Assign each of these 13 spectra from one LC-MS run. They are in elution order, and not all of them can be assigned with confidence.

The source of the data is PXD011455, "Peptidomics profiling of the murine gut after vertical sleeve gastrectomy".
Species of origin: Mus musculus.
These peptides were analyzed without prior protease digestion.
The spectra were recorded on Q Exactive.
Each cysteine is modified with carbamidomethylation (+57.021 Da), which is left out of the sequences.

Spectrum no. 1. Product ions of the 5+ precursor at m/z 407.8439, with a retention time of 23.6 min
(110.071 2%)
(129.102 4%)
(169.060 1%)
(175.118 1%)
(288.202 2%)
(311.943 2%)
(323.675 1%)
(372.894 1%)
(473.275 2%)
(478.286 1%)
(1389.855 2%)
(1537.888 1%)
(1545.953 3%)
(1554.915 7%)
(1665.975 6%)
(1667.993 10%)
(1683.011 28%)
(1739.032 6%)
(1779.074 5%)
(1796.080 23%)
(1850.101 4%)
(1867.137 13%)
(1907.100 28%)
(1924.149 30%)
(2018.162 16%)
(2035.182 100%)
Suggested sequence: (-17.03)-QGALHRVPLRRHQSLRK
Probability: 0.90
Not ruled out: none in contention
Calculated mass: 2034.1824 Da | Intensity explained: 84%
Peak annotations:
* 1389.855 = y11
* 1545.953 = y12
* 1683.011 = y13
* 1796.080 = y14
* 1867.137 = y15
* 1924.149 = y16
* 169.060 = b2
* 323.675 = b6++
* 129.102 = y1-H2O
* 1665.975 = y13-NH3
* 1779.074 = y14-NH3
* 1850.101 = y15-NH3
* 1907.100 = y16-NH3
* 2035.182 = parent
* 478.286 = internal ALHR
* 110.071 = H immonium

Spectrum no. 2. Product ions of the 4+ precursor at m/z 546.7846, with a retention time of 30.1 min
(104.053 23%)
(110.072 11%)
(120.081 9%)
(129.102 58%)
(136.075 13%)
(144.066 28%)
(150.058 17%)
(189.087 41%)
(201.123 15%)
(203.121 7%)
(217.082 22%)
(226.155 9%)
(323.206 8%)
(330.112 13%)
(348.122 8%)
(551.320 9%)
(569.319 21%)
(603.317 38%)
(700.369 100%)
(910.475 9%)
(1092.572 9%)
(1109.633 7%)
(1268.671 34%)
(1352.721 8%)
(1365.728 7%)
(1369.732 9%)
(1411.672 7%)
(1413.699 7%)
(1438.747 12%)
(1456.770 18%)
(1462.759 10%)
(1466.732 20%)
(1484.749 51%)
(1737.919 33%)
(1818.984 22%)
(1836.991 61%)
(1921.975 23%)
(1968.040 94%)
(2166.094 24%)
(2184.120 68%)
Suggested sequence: DTMVKEQKGKGPGGAPPKDLM
Probability: 0.90
Not ruled out: none in contention
Calculated mass: 2183.1079 Da | Intensity explained: 70%
Peak annotations:
* 150.058 = y1
* 603.317 = y5
* 700.369 = y6
* 1352.721 = y14
* 1737.919 = y17
* 1836.991 = y18
* 1968.040 = y19
* 217.082 = b2
* 348.122 = b3
* 1413.699 = b14
* 1484.749 = b15
* 1921.975 = b19
* 1818.984 = y18-H2O
* 910.475 = y18-NH3++
* 330.112 = b3-H2O
* 1466.732 = b15-H2O
* 189.087 = a2
* 2184.120 = parent
* 226.155 = internal PK
* 323.206 = internal PPK
* 551.320 = internal PPKDL
* 104.053 = M immonium

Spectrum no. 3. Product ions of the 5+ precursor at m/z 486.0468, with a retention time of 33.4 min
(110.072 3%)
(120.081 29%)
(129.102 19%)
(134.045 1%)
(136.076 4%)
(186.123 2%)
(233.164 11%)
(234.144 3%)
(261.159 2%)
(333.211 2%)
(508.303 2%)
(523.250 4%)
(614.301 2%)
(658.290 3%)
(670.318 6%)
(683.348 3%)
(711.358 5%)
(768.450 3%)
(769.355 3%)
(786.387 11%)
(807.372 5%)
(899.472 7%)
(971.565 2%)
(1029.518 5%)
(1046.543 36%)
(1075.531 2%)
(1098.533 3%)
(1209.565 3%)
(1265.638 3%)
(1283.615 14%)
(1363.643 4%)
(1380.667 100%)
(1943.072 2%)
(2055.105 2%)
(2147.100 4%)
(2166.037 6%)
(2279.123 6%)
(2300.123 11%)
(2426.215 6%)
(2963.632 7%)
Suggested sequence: FLKNHKYDPGQKYHFGKFGD
Probability: 0.99
Not ruled out: none in contention
Calculated mass: 2425.1967 Da | Intensity explained: 73%
Peak annotations:
* 134.045 = y1
* 523.250 = y5
* 670.318 = y6
* 807.372 = y7
* 1098.533 = y9
* 1283.615 = y11
* 1380.667 = y12
* 2166.037 = y18
* 2279.123 = y19
* 261.159 = b2
* 768.450 = b6
* 1046.543 = b8
* 1209.565 = y10-NH3
* 1363.643 = y12-NH3
* 186.123 = b3-H2O++
* 1029.518 = b8-NH3
* 233.164 = a2
* 711.358 = internal PGQKYH
* 110.072 = H immonium
* 120.081 = F immonium
* 136.076 = Y immonium

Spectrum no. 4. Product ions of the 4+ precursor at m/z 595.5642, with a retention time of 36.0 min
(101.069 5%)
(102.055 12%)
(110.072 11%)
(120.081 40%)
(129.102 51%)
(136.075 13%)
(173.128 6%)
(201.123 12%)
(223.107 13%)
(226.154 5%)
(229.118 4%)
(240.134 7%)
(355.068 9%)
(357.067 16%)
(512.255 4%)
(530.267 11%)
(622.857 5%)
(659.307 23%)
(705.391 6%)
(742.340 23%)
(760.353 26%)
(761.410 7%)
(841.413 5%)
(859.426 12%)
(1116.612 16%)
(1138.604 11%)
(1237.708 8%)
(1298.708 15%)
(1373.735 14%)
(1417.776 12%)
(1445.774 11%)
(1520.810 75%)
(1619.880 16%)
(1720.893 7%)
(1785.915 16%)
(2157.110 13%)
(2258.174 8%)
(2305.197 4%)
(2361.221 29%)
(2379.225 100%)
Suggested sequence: NRTGTETVFEKPKEGPAKSVFG
Probability: 0.90
Not ruled out: none in contention
Calculated mass: 2378.2230 Da | Intensity explained: 64%
Peak annotations:
* 223.107 = y2
* 705.391 = y7
* 1116.612 = y11
* 622.857 = y12++
* 1373.735 = y13
* 1520.810 = y14
* 1619.880 = y15
* 530.267 = b5
* 659.307 = b6
* 760.353 = b7
* 859.426 = b8
* 2157.110 = b20
* 512.255 = b5-H2O
* 742.340 = b7-H2O
* 841.413 = b8-H2O
* 2379.225 = parent
* 173.128 = internal TV-CO
* 201.123 = internal TV
* 226.154 = internal KP
* 102.055 = E immonium
* 120.081 = F immonium

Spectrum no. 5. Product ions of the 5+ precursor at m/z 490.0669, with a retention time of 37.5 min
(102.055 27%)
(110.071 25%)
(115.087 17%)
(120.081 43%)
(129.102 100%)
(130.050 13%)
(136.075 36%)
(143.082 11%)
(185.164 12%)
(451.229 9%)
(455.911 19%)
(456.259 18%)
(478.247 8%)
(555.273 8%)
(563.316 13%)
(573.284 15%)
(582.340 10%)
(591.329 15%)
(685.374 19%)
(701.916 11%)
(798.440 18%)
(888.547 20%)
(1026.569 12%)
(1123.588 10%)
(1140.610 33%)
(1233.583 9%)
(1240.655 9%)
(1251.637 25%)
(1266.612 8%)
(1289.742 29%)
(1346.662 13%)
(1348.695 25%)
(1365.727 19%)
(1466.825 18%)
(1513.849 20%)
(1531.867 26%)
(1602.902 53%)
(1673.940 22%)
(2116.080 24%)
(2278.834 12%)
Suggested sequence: (+42.01)-SEKSVEAAAELSAKDLKEKKDK
Probability: 0.90
Not ruled out: none in contention
Calculated mass: 2445.2962 Da | Intensity explained: 41%
Peak annotations:
* 888.547 = y7
* 1289.742 = y11
* 701.916 = y12++
* 1531.867 = y13
* 1602.902 = y14
* 1673.940 = y15
* 130.050 = b1
* 573.284 = b5
* 129.102 = y1-H2O
* 1513.849 = y13-H2O
* 555.273 = b5-H2O
* 102.055 = a1

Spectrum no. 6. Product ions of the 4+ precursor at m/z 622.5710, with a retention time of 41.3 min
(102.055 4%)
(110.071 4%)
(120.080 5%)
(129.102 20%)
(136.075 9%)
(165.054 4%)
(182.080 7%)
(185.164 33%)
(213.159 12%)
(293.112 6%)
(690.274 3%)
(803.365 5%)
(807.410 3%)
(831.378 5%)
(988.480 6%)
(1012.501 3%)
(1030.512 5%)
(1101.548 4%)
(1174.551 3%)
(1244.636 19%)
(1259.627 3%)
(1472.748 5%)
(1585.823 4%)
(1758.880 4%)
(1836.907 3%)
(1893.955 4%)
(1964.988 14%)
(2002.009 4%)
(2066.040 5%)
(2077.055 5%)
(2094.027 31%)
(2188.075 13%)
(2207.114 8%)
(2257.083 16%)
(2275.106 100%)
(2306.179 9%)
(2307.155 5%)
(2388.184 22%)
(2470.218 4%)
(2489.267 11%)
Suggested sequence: VLSGEDKSNIKAAWGKIGGHGAEY
Probability: 0.90
Not ruled out: none in contention
Calculated mass: 2486.2554 Da | Intensity explained: 61%
Peak annotations:
* 182.080 = y1
* 690.274 = y7
* 803.365 = y8
* 988.480 = y10
* 1174.551 = y11
* 1758.880 = y17
* 2002.009 = y19
* 2188.075 = y21
* 2275.106 = y22
* 2388.184 = y23
* 213.159 = b2
* 2306.179 = b23
* 293.112 = y2-H2O
* 2257.083 = y22-H2O
* 185.164 = a2
* 102.055 = E immonium
* 110.071 = H immonium
* 136.075 = Y immonium

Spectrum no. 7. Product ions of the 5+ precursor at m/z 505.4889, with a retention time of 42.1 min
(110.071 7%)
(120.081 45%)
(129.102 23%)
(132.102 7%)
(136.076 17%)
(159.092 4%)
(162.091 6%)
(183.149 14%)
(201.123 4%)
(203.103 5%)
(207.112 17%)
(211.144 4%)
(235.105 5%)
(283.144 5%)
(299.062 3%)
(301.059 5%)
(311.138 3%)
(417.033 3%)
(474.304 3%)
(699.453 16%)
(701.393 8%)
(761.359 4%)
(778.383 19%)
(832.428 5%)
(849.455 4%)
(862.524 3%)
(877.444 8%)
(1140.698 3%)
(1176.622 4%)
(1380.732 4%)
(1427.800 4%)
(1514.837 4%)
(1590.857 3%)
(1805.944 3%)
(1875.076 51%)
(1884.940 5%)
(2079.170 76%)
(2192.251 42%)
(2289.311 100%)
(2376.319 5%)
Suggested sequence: FSPIGFPHKRPHFLYPKSRLV
Probability: 0.90
Not ruled out: none in contention
Calculated mass: 2522.4063 Da | Intensity explained: 75%
Peak annotations:
* 474.304 = y4
* 699.453 = y6
* 862.524 = y7
* 1875.076 = y15
* 2079.170 = y17
* 2192.251 = y18
* 2289.311 = y19
* 2376.319 = y20
* 235.105 = b2
* 701.393 = b12++
* 207.112 = a2
* 183.149 = internal PI-CO
* 211.144 = internal PI
* 110.071 = H immonium
* 120.081 = F immonium
* 136.076 = Y immonium

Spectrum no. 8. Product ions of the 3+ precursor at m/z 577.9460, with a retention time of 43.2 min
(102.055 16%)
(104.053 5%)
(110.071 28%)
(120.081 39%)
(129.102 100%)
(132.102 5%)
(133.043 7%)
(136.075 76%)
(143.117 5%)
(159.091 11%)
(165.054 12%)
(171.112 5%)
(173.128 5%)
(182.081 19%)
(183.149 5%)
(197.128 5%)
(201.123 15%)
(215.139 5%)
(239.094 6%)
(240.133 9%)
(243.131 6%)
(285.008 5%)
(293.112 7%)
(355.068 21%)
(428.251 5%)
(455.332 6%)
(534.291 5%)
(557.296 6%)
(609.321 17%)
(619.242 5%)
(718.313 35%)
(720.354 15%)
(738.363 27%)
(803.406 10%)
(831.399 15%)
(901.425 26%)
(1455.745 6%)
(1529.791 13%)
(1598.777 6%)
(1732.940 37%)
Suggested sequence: VKTNCDLYEKLGEY
Probability: 0.90
Not ruled out: none in contention
Calculated mass: 1730.8185 Da | Intensity explained: 43%
Peak annotations:
* 182.081 = y1
* 609.321 = y5
* 738.363 = y6
* 901.425 = y7
* 718.313 = b6
* 831.399 = b7
* 293.112 = y2-H2O
* 720.354 = y6-H2O
* 803.406 = a7
* 428.251 = internal EKLG
* 534.291 = internal LYEK
* 102.055 = E immonium
* 133.043 = C(cam) immonium
* 136.075 = Y immonium

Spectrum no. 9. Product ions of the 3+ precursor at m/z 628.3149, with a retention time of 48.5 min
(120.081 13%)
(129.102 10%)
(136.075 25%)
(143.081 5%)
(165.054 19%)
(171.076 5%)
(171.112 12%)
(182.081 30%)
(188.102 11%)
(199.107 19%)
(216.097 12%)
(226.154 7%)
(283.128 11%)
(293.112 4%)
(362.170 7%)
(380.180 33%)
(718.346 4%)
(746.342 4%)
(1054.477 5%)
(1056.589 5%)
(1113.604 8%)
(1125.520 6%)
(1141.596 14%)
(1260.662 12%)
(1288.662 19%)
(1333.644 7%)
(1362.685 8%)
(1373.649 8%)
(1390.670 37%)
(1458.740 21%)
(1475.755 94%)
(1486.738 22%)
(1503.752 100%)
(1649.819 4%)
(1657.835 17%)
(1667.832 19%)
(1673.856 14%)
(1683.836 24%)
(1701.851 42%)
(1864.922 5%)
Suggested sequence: NTFGPKIAGMCRGIPTY
Probability: 0.99
Not ruled out: none in contention
Calculated mass: 1881.9230 Da | Intensity explained: 78%
Peak annotations:
* 182.081 = y1
* 283.128 = y2
* 380.180 = y3
* 1054.477 = y9
* 1125.520 = y10
* 1667.832 = y15
* 216.097 = b2
* 1333.644 = b12
* 1390.670 = b13
* 1503.752 = b14
* 1701.851 = b16
* 362.170 = y3-H2O
* 1649.819 = y15-H2O
* 1373.649 = b13-NH3
* 1486.738 = b14-NH3
* 1683.836 = b16-H2O
* 188.102 = a2
* 1475.755 = a14
* 1673.856 = a16
* 171.112 = internal GI
* 199.107 = internal PT
* 226.154 = internal PK
* 120.081 = F immonium
* 136.075 = Y immonium

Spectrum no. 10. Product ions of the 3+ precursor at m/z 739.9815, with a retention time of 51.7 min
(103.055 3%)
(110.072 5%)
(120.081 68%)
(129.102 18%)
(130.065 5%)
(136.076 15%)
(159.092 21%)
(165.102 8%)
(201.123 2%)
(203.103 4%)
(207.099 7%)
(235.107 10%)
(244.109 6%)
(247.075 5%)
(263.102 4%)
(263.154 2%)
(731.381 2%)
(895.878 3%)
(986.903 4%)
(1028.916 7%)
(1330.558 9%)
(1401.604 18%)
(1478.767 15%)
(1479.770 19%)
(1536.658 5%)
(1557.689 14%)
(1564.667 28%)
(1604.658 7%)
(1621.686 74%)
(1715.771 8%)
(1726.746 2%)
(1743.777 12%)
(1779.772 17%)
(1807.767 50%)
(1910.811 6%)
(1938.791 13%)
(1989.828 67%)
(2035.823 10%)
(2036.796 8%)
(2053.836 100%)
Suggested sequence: QRPRM(+15.99)EEEEEAYGWMDF-(-0.98)
Probability: 0.90
Not ruled out: none in contention
Calculated mass: 2216.9255 Da | Intensity explained: 83%
Peak annotations:
* 165.102 = y1
* 1330.558 = b10
* 1401.604 = b11
* 1564.667 = b12
* 1621.686 = b13
* 1807.767 = b14
* 1938.791 = b15
* 2053.836 = b16
* 1557.689 = b13-CH4SO
* 1604.658 = b13-NH3
* 1743.777 = b14-CH4SO
* 895.878 = b14-NH3++
* 1989.828 = b16-CH4SO
* 2035.823 = b16-H2O
* 2036.796 = b16-NH3
* 1779.772 = a14
* 1910.811 = a15
* 235.107 = internal AY
* 244.109 = internal GW
* 247.075 = internal MD
* 120.081 = F immonium
* 136.076 = Y immonium
* 159.092 = W immonium

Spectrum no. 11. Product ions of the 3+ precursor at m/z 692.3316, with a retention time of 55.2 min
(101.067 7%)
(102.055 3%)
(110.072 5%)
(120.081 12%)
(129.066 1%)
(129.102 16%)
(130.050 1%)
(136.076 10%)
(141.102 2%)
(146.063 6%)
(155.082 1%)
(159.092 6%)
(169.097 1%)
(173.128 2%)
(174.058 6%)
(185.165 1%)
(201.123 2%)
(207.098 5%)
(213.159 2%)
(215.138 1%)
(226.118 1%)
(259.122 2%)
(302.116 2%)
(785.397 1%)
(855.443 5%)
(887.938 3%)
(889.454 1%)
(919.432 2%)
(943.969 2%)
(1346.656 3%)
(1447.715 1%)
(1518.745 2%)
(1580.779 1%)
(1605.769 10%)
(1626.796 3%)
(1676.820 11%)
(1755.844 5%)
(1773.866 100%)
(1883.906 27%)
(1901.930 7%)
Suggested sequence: (+42.01)-MQPASAKWYDRRDYVF
Probability: 0.90
Not ruled out: none in contention
Calculated mass: 2073.9731 Da | Intensity explained: 77%
Peak annotations:
* 855.443 = y6
* 1447.715 = y10
* 1518.745 = y11
* 1605.769 = y12
* 1676.820 = y13
* 1773.866 = y14
* 1901.930 = y15
* 174.058 = b1
* 302.116 = b2
* 1755.844 = y14-H2O
* 1883.906 = y15-H2O
* 146.063 = a1
* 141.102 = internal PA-CO
* 169.097 = internal PA
* 226.118 = internal QP
* 120.081 = F immonium
* 136.076 = Y immonium
* 159.092 = W immonium

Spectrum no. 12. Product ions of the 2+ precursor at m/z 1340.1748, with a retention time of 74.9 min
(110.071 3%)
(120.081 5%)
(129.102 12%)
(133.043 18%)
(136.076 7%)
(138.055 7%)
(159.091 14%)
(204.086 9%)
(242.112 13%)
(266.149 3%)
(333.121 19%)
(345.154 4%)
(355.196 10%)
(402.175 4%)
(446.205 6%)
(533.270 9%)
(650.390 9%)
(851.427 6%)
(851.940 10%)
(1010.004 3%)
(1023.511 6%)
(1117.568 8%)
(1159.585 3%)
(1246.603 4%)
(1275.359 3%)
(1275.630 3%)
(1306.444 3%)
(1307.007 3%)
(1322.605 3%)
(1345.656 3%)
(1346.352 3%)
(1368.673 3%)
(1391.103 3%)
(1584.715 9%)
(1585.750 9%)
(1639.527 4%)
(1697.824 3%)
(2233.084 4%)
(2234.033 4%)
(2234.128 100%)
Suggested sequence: TACLPPAGTILPRNYVCYVTGWGL
Probability: 0.60
Not ruled out: none in contention
Peak annotations:
* 533.270 = y5
* 1697.824 = y14
* 2234.128 = y20
* 1117.568 = y20++
* 333.121 = b3
* 446.205 = b4
* 266.149 = internal PPA
* 345.154 = internal ACL
* 402.175 = internal TGWG
* 133.043 = C(cam) immonium
* 136.076 = Y immonium
* 159.091 = W immonium

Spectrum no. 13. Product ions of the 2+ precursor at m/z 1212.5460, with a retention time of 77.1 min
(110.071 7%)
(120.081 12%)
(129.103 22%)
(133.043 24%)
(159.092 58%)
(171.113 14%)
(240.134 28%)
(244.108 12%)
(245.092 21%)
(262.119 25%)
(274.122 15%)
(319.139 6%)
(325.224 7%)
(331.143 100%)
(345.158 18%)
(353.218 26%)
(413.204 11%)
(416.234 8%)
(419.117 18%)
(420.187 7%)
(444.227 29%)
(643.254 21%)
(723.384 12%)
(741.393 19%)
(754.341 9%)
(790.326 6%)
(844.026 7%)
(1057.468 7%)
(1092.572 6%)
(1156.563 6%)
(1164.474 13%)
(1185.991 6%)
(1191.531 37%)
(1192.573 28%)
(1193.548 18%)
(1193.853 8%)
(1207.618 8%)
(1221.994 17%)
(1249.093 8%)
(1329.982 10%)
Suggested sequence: AVCLPTVDDDFPAGTLCATTGWG
Probability: 0.90
Not ruled out: none in contention
Calculated mass: 2423.0773 Da | Intensity explained: 55%
Peak annotations:
* 262.119 = y2
* 319.139 = y3
* 420.187 = y4
* 171.113 = b2
* 331.143 = b3
* 444.227 = b4
* 741.393 = b7
* 244.108 = y2-H2O
* 723.384 = b7-H2O
* 416.234 = a4
* 274.122 = internal CL
* 345.158 = internal LCA
* 413.204 = internal PTVD
* 643.254 = internal PTVDDD
* 120.081 = F immonium
* 133.043 = C(cam) immonium
* 159.092 = W immonium